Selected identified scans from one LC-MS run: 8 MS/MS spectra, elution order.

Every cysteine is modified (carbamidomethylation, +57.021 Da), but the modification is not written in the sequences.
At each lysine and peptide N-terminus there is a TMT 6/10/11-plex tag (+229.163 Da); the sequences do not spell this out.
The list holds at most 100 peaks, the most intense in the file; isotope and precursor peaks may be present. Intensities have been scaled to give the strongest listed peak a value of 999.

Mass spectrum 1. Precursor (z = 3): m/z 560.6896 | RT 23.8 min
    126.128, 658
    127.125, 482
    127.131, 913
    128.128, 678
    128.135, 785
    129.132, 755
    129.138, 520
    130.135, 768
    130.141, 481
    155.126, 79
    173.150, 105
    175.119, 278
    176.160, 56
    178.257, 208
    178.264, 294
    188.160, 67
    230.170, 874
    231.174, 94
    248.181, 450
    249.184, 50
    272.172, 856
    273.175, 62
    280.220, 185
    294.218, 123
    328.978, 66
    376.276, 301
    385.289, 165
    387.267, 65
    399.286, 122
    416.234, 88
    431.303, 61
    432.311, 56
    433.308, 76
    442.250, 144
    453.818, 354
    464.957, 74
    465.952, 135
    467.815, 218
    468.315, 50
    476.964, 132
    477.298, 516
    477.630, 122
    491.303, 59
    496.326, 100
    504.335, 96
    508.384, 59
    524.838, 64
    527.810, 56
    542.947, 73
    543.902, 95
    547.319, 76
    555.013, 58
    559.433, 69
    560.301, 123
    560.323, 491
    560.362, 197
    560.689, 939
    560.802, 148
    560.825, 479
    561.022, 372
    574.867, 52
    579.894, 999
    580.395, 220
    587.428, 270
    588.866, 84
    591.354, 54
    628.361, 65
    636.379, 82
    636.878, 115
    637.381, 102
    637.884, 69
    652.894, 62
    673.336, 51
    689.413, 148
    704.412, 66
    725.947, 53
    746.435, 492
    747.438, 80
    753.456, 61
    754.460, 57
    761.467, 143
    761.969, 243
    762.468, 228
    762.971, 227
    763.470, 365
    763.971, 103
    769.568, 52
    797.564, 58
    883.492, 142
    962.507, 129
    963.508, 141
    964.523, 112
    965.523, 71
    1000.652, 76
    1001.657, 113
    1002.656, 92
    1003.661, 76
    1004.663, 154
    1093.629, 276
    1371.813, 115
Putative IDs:
- KPLHGGQQK (confidence 0.99)
Intensity explained: 51%; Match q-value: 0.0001; Source protein: Interleukin enhancer-binding factor 3 isoform X1 (Ilf3, A0A9J7FV24); Order not shown by the fragments: P2-L3
Fragment assignments: 376.28 is y1+, 504.34 is y2+, 689.41 is y4+, 746.44 is y5+, 883.49 is y6+, 442.25 is y6++, 1093.63 is y8+, 547.32 is y8++, 587.43 is b1+, 294.22 is b1++, 797.56 is b3+, 399.29 is b3++, 467.82 is b4++, 496.33 is b5++, 524.84 is b6++, 588.87 is b7++, 652.89 is b8++, 769.57 is a3+, 555.01 is p-NH3+++, 560.69 is p+++, 230.17 is whole tag, 126.13 is reporter, 127.13 is reporter, 127.13 is reporter, 128.13 is reporter, 128.14 is reporter, 129.13 is reporter, 129.14 is reporter, 130.14 is reporter, 130.14 is reporter, 231.17 is whole tag isotope, 468.32 is b4++ isotope, 561.02 is p+++ isotope, 747.44 is y5+ isotope

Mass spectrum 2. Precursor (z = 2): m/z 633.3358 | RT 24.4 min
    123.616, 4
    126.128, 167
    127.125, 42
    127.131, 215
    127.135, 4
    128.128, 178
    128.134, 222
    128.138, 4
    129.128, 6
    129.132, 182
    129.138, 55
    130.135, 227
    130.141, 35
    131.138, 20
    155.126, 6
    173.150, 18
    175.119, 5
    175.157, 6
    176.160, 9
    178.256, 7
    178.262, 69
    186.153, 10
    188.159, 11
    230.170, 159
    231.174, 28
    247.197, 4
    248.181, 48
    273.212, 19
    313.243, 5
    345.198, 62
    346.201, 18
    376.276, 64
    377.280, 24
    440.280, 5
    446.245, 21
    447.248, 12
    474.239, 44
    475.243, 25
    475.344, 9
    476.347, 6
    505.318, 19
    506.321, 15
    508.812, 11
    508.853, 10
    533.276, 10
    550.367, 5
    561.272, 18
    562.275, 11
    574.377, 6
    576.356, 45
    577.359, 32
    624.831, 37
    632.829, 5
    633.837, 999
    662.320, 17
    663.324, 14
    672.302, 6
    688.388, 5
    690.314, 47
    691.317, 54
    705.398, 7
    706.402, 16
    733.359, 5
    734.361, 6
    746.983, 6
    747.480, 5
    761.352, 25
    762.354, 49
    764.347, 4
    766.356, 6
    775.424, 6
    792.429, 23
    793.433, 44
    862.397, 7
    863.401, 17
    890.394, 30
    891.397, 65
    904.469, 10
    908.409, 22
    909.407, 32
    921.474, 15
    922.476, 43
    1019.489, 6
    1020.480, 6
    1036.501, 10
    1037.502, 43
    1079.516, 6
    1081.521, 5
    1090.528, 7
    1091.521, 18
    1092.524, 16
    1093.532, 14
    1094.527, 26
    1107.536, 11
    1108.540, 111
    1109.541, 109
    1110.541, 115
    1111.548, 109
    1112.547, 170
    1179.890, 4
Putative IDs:
- DESEAEK (confidence 0.99)
Intensity explained: 46%; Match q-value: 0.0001; Order not shown by the fragments: none
Fragment assignments: 376.28 is y1+, 505.32 is y2+, 576.36 is y3+, 705.40 is y4+, 792.43 is y5+, 921.47 is y6+, 345.20 is b1+, 474.24 is b2+, 561.27 is b3+, 690.31 is b4+, 761.35 is b5+, 890.39 is b6+, 672.30 is b4-H2O+, 446.25 is a2+, 533.28 is a3+, 662.32 is a4+, 733.36 is a5+, 862.40 is a6+, 230.17 is whole tag, 126.13 is reporter, 127.13 is reporter, 127.13 is reporter, 127.14 is reporter, 128.13 is reporter, 128.13 is reporter, 128.14 is reporter, 129.13 is reporter, 129.13 is reporter, 129.14 is reporter, 130.14 is reporter, 130.14 is reporter, 131.14 is reporter, 231.17 is whole tag isotope, 346.20 is b1+ isotope, 377.28 is y1+ isotope, 447.25 is a2+ isotope, 475.24 is b2+ isotope, 562.28 is b3+ isotope, 577.36 is y3+ isotope, 663.32 is a4+ isotope

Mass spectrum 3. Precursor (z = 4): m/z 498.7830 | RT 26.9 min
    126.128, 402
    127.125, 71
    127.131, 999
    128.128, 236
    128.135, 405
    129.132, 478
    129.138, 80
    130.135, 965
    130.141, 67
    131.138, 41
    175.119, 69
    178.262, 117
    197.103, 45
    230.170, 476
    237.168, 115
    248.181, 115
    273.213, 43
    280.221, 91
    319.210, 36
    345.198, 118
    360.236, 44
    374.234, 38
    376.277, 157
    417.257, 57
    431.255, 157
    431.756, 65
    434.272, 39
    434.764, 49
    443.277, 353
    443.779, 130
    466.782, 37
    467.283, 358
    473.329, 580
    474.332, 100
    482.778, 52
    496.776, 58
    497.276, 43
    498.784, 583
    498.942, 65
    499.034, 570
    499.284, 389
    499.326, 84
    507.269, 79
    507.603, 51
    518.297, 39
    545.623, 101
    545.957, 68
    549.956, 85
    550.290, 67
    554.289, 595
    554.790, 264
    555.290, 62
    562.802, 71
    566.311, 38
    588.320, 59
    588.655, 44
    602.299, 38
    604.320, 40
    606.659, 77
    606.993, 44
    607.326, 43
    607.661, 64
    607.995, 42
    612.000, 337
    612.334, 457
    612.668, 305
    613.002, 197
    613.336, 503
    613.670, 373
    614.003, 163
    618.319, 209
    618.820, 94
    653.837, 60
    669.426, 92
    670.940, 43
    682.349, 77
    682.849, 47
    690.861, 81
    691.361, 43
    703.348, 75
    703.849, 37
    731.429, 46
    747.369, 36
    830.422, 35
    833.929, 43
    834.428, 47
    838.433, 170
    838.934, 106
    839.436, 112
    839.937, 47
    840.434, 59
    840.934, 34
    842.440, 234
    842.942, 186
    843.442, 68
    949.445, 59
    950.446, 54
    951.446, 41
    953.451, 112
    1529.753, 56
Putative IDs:
- KCNMDQAGRPK (confidence 0.99)
Intensity explained: 60%; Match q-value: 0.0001; Order not shown by the fragments: none
Fragment assignments: 376.28 is y1+, 473.33 is y2+, 237.17 is y2++, 443.28 is y6++, 566.31 is y8++, 703.35 is y10++, 374.23 is b2++, 431.26 is b3++, 496.78 is b4++, 554.29 is b5++, 618.32 is b6++, 653.84 is b7++, 682.35 is b8++, 507.27 is b9+++, 669.43 is y4-NH3+, 434.76 is y6-NH3++, 498.78 is p++++, 230.17 is whole tag, 126.13 is reporter, 127.13 is reporter, 127.13 is reporter, 128.13 is reporter, 128.14 is reporter, 129.13 is reporter, 129.14 is reporter, 130.14 is reporter, 130.14 is reporter, 131.14 is reporter, 431.76 is b3++ isotope, 443.78 is y6++ isotope, 474.33 is y2+ isotope, 497.28 is b4++ isotope, 499.03 is p++++ isotope, 499.28 is p++++ 2nd isotope, 507.60 is b9+++ isotope, 554.79 is b5++ isotope, 555.29 is b5++ 2nd isotope, 618.82 is b6++ isotope, 682.85 is b8++ isotope, 703.85 is y10++ isotope

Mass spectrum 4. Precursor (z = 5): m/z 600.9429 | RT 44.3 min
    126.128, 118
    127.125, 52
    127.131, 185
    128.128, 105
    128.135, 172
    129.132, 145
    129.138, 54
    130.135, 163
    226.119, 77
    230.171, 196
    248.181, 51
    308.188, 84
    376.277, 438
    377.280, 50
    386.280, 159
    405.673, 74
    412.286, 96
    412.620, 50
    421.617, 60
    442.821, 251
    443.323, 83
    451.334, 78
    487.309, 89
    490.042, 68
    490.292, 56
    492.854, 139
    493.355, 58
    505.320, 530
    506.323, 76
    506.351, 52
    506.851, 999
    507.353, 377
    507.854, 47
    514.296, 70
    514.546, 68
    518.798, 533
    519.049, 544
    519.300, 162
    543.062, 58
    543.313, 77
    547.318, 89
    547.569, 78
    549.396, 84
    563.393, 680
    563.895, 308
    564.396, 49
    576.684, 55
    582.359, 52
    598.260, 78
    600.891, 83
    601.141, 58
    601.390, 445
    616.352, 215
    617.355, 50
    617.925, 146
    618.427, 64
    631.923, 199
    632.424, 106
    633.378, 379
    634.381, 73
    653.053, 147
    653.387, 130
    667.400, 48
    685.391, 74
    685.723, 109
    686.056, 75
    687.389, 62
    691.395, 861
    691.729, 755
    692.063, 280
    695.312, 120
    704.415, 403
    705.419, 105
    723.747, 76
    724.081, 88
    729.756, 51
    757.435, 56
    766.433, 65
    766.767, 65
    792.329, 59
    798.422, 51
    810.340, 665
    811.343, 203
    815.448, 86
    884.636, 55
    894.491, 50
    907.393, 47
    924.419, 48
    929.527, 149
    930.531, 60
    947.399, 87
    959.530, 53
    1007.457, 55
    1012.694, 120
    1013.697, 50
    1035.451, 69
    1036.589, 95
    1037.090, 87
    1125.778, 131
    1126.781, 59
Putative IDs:
- KLALQLHPDRNPDDPQAQEK (confidence 0.99)
Intensity explained: 67%; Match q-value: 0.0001; Order not shown by the fragments: K1-A3, P8-N11, P12-D13
Fragment assignments: 376.28 is y1+, 505.32 is y2+, 633.38 is y3+, 704.42 is y4+, 929.53 is y6+, 386.28 is b3++, 884.64 is b4+, 442.82 is b4++, 1012.69 is b5+, 506.85 is b5++, 1125.78 is b6+, 563.39 is b6++, 631.92 is b7++, 421.62 is b7+++, 582.36 is b11+++, 653.05 is b13+++, 1036.59 is b14++, 691.40 is b14+++, 723.75 is b15+++, 766.43 is b16+++, 487.31 is y2-H2O+, 616.35 is y3-NH3+, 308.19 is y3-H2O++, 687.39 is y4-NH3+, 815.45 is y5-NH3+, 226.12 is PQ internal, 695.31 is PDRNPD internal, 230.17 is whole tag, 126.13 is reporter, 127.13 is reporter, 127.13 is reporter, 128.13 is reporter, 128.14 is reporter, 129.13 is reporter, 129.14 is reporter, 130.14 is reporter, 377.28 is y1+ isotope, 443.32 is b4++ isotope, 506.32 is y2+ isotope, 507.35 is b5++ isotope, 507.85 is b5++ 2nd isotope, 563.90 is b6++ isotope, 564.40 is b6++ 2nd isotope, 617.36 is y3-NH3+ isotope, 632.42 is b7++ isotope, 634.38 is y3+ isotope, 653.39 is b13+++ isotope, 691.73 is b14+++ isotope, 692.06 is b14+++ 2nd isotope, 705.42 is y4+ isotope, 724.08 is b15+++ isotope, 766.77 is b16+++ isotope, 930.53 is y6+ isotope, 1013.70 is b5+ isotope, 1037.09 is b14++ isotope, 1126.78 is b6+ isotope

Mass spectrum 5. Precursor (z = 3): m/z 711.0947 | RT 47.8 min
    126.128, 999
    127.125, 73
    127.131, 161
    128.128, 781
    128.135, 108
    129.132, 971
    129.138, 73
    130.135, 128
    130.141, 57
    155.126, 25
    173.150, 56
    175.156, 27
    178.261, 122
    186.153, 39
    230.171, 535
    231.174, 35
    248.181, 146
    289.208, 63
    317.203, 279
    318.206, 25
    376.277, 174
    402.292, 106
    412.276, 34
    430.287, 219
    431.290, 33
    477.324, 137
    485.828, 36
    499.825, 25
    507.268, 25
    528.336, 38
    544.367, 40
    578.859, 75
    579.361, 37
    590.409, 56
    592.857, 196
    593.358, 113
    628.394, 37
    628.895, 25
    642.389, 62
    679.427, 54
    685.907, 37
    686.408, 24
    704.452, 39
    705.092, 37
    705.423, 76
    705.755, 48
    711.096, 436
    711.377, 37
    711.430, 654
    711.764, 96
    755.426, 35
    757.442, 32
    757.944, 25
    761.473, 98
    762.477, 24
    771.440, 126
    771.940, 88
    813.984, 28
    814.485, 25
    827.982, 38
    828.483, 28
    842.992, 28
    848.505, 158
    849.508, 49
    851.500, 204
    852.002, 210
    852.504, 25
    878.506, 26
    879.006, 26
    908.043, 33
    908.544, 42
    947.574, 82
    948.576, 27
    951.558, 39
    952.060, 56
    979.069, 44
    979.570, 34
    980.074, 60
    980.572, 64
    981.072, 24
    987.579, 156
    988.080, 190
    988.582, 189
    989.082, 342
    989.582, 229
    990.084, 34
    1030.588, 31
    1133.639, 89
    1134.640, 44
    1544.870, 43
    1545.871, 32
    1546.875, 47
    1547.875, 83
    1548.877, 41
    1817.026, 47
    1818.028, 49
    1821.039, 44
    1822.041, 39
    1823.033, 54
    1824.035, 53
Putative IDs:
- SLPNKGEVSGNLTK (confidence 0.90)
- SIPNKGEVSGNLTK (confidence 0.05)
The sequence fits with Ile and with Leu.
Intensity explained: 74%; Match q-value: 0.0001; Order not shown by the fragments: P3-K5
Fragment assignments, assuming the first: 376.28 is y1+, 477.32 is y2+, 590.41 is y3+, 704.45 is y4+, 761.47 is y5+, 848.51 is y6+, 947.57 is y7+, 1133.64 is y9+, 851.50 is y12++, 908.04 is y13++, 317.20 is b1+, 430.29 is b2+, 499.83 is b5++, 528.34 is b6++, 592.86 is b7++, 642.39 is b8++, 685.91 is b9++, 771.44 is b11++, 827.98 is b12++, 878.51 is b13++, 842.99 is y12-NH3++, 412.28 is b2-H2O+, 289.21 is a1+, 402.29 is a2+, 705.09 is p-H2O+++, 705.42 is p-NH3+++, 711.10 is p+++, 755.43 is PNKGE internal, 230.17 is whole tag, 126.13 is reporter, 127.13 is reporter, 127.13 is reporter, 128.13 is reporter, 128.14 is reporter, 129.13 is reporter, 129.14 is reporter, 130.14 is reporter, 130.14 is reporter, 231.17 is whole tag isotope, 318.21 is b1+ isotope, 431.29 is b2+ isotope, 593.36 is b7++ isotope, 686.41 is b9++ isotope, 705.76 is p-NH3+++ isotope, 711.43 is p+++ isotope, 711.76 is p+++ 2nd isotope, 762.48 is y5+ isotope, 771.94 is b11++ isotope, 828.48 is b12++ isotope, 849.51 is y6+ isotope, 852.00 is y12++ isotope, 852.50 is y12++ 2nd isotope, 879.01 is b13++ isotope, 908.54 is y13++ isotope, 948.58 is y7+ isotope, 1134.64 is y9+ isotope

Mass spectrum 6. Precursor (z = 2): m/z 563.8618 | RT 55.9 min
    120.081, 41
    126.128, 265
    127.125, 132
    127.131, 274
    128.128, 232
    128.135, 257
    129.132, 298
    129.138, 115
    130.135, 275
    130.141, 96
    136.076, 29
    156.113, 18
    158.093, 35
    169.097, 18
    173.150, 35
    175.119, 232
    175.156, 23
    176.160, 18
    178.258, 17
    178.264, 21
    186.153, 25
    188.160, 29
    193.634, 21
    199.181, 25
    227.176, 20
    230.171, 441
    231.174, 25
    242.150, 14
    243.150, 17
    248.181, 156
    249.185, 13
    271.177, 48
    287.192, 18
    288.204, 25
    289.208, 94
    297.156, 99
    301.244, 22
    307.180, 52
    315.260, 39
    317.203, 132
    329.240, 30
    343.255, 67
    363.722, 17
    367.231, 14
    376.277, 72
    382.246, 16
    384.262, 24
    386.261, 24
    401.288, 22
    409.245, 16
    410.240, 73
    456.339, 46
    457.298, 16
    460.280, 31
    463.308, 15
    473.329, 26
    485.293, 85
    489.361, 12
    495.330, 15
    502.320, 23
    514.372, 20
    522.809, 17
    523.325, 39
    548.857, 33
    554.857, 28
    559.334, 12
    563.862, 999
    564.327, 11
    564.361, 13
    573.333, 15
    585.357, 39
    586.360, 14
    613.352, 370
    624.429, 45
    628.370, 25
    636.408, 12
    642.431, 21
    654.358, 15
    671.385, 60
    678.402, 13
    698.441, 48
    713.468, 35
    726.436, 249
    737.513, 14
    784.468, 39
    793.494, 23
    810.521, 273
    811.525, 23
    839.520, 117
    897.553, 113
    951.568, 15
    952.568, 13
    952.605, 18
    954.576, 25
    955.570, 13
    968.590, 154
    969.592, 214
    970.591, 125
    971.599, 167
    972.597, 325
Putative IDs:
- SPAQILLR (confidence 0.99)
Intensity explained: 69%; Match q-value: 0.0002; Source protein: Aldo-keto reductase family 1 member A1 (AKR1A1, O70473); Order not shown by the fragments: none
Fragment assignments: 175.12 is y1+, 288.20 is y2+, 401.29 is y3+, 514.37 is y4+, 642.43 is y5+, 713.47 is y6+, 810.52 is y7+, 317.20 is b1+, 485.29 is b3+, 613.35 is b4+, 726.44 is b5+, 839.52 is b6+, 952.61 is b7+, 158.09 is y1-NH3+, 271.18 is y2-NH3+, 384.26 is y3-NH3+, 793.49 is y7-NH3+, 289.21 is a1+, 386.26 is a2+, 457.30 is a3+, 585.36 is a4+, 698.44 is a5+, 811.53 is a6+, 554.86 is p-H2O++, 563.86 is p++, 297.16 is PAQ internal, 410.24 is PAQI internal, 523.33 is PAQIL internal, 636.41 is PAQILL internal, 230.17 is whole tag, 126.13 is reporter, 127.13 is reporter, 127.13 is reporter, 128.13 is reporter, 128.14 is reporter, 129.13 is reporter, 129.14 is reporter, 130.14 is reporter, 130.14 is reporter, 231.17 is whole tag isotope, 564.36 is p++ isotope, 586.36 is a4+ isotope

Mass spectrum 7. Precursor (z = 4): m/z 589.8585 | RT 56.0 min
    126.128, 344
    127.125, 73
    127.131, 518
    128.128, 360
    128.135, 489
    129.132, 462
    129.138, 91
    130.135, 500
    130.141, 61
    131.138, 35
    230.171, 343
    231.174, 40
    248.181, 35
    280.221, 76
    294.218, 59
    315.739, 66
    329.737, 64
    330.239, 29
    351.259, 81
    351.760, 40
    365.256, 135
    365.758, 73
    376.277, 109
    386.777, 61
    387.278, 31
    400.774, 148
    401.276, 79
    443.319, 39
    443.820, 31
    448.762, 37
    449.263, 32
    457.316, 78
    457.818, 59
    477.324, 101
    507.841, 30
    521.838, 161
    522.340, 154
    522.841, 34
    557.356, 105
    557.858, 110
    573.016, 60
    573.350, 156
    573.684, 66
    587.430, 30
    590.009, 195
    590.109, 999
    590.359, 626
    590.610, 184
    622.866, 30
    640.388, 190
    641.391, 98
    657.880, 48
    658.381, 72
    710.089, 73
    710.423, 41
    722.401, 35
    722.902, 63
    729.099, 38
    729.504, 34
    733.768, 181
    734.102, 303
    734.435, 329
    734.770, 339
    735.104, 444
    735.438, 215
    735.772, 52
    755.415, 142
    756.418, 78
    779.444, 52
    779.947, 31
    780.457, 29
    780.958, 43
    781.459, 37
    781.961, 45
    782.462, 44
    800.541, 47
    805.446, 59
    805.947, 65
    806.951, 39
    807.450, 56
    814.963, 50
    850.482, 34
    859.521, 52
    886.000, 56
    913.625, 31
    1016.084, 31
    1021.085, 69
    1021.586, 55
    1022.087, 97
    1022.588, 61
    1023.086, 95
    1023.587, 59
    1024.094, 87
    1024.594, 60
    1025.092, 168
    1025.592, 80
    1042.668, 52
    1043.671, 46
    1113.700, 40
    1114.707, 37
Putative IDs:
- KAAALEAMKDYTK (confidence 0.99)
Intensity explained: 48%; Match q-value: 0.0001; Order not shown by the fragments: M8-K9
Fragment assignments: 376.28 is y1+, 477.32 is y2+, 640.39 is y3+, 755.42 is y4+, 657.88 is y7++, 722.40 is y8++, 587.43 is b1+, 294.22 is b1++, 329.74 is b2++, 729.50 is b3+, 365.26 is b3++, 800.54 is b4+, 400.77 is b4++, 913.63 is b5+, 457.32 is b5++, 1042.67 is b6+, 521.84 is b6++, 1113.70 is b7+, 557.36 is b7++, 573.02 is b10+++, 805.95 is y10-NH3++, 230.17 is whole tag, 126.13 is reporter, 127.13 is reporter, 127.13 is reporter, 128.13 is reporter, 128.14 is reporter, 129.13 is reporter, 129.14 is reporter, 130.14 is reporter, 130.14 is reporter, 131.14 is reporter, 231.17 is whole tag isotope, 330.24 is b2++ isotope, 365.76 is b3++ isotope, 401.28 is b4++ isotope, 457.82 is b5++ isotope, 522.34 is b6++ isotope, 522.84 is b6++ 2nd isotope, 557.86 is b7++ isotope, 641.39 is y3+ isotope, 658.38 is y7++ isotope, 756.42 is y4+ isotope, 1043.67 is b6+ isotope, 1114.71 is b7+ isotope

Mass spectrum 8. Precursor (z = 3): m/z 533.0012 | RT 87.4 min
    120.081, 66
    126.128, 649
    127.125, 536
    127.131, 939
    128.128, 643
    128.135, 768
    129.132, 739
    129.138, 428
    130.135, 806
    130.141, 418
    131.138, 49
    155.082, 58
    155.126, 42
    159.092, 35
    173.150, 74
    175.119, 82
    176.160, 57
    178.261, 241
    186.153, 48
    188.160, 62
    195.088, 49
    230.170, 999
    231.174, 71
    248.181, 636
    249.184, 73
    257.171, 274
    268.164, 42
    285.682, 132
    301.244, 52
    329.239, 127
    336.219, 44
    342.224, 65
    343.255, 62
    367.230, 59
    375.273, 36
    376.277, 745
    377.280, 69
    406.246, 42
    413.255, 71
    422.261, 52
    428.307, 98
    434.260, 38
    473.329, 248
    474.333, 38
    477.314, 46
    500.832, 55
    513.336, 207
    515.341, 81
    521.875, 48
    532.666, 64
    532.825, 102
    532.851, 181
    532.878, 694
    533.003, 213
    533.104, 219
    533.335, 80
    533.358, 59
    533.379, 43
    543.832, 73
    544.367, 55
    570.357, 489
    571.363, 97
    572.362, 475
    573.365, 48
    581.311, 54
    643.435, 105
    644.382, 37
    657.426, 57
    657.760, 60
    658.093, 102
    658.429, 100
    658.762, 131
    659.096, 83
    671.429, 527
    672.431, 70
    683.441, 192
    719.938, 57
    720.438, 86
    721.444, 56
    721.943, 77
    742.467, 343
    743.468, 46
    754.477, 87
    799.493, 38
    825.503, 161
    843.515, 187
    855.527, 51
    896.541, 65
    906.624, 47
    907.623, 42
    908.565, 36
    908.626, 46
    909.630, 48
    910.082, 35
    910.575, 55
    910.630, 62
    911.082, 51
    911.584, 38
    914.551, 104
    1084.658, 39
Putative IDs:
- VVSGVATALGHK (confidence 0.99)
Intensity explained: 70%; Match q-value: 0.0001; Order not shown by the fragments: none
Fragment assignments: 376.28 is y1+, 513.34 is y2+, 257.17 is y2++, 570.36 is y3+, 285.68 is y3++, 683.44 is y4+, 342.22 is y4++, 754.48 is y5+, 855.53 is y6+, 329.24 is b1+, 428.31 is b2+, 515.34 is b3+, 572.36 is b4+, 671.43 is b5+, 742.47 is b6+, 843.52 is b7+, 914.55 is b8+, 1084.66 is b10+, 825.50 is b7-H2O+, 896.54 is b8-H2O+, 301.24 is a1+, 544.37 is a4+, 643.44 is a5+, 533.00 is p+++, 195.09 is GH internal, 230.17 is whole tag, 126.13 is reporter, 127.13 is reporter, 127.13 is reporter, 128.13 is reporter, 128.14 is reporter, 129.13 is reporter, 129.14 is reporter, 130.14 is reporter, 130.14 is reporter, 131.14 is reporter, 231.17 is whole tag isotope, 377.28 is y1+ isotope, 533.34 is p+++ isotope, 571.36 is y3+ isotope, 573.37 is b4+ isotope, 672.43 is b5+ isotope, 743.47 is b6+ isotope

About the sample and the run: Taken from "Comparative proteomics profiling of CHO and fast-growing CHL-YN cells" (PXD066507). Organism(s): Cricetulus griseus. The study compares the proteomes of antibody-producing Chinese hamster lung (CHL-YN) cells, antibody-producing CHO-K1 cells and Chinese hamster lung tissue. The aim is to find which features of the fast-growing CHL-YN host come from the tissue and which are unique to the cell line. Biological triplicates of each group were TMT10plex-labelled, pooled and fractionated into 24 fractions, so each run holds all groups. Experimental condition: tmt channels: CHO-K1-IgG cells, CHL-YN-IgG cells, lung tissue (triplicates); fraction: 24. Cleavage enzyme: trypsin. Measured on Orbitrap Fusion Lumos (HCD).